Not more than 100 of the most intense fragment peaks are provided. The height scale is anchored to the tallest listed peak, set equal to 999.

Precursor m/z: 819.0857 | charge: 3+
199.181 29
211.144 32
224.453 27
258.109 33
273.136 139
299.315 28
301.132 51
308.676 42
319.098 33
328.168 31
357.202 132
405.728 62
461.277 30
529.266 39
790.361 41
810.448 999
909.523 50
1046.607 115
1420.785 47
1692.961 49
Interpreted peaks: 810.448: y8 | 273.136: a2 | 357.202: y7^2+ | 405.728: y8^2+ | 301.132: b2 | 909.523: y9 | 308.676: y6^2+ | 258.109: int QE
Rank 1: NWSTDLNIQEIMTVPPPSISGR
Estimated probability: 60%
Observed mass: 2454.235 Da

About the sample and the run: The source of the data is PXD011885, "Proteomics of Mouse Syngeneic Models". Organism(s): Mus musculus. Conditions of this sample: strain: RENCA; tumor type: renal cancer; extract: membrane-enriched fraction. The peptides result from digestion with trypsin. Spectra were recorded on Q Exactive using HCD fragmentation.